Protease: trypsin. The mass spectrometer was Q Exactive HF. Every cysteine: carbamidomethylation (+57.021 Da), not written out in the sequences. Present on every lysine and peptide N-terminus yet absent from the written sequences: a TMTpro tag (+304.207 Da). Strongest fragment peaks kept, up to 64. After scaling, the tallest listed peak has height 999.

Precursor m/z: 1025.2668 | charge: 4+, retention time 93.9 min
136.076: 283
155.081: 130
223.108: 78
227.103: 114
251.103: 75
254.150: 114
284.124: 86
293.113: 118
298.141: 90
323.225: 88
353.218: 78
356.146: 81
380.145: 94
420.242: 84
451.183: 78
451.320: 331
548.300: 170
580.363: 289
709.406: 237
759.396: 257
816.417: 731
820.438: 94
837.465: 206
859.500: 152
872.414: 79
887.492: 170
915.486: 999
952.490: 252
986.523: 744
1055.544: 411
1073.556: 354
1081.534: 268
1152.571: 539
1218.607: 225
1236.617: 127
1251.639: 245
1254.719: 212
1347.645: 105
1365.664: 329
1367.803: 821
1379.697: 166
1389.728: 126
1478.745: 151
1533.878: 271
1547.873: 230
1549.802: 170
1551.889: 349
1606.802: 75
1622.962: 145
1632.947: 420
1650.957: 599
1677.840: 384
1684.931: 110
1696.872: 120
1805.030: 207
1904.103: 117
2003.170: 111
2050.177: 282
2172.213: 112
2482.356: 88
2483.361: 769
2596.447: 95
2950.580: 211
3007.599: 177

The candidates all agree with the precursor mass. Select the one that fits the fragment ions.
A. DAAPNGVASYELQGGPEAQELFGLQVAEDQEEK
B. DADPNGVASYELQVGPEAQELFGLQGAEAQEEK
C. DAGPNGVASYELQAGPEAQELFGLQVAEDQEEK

Option C. Matched b and y ions: 13 for A, 5 for B and 23 for C.

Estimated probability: 99%
Fragment annotation: 136.08 [imm Y], 155.08 [int(GP)], 223.11 [int(SY-CO)], 227.10 [int(PE)], 251.10 [int(SY)], 284.12 [int(GPE)], 293.11 [int(YE)], 298.14 [int(PEA)], 380.15 [int(SYE)], 420.24 [b_1], 451.18 [int(ASYE)], 451.32 [y_1], 548.30 [b_3], 580.36 [y_2], 709.41 [y_3], 759.40 [b_5], 816.42 [b_6], 820.44 [y_4-NH3], 837.47 [y_4], 887.49 [a_7], 915.49 [b_7], 952.49 [y_5], 986.52 [b_8], 1055.54 [b_9-H2O], 1073.56 [b_9], 1081.53 [y_6], 1152.57 [y_7], 1218.61 [b_10-H2O], 1236.62 [b_10], 1251.64 [y_8], 1347.65 [b_11-H2O], 1365.66 [b_11], 1379.70 [y_9], 1478.75 [b_12], 1549.80 [y_11], 1606.80 [b_13], 1677.84 [b_14], 1696.87 [y_12]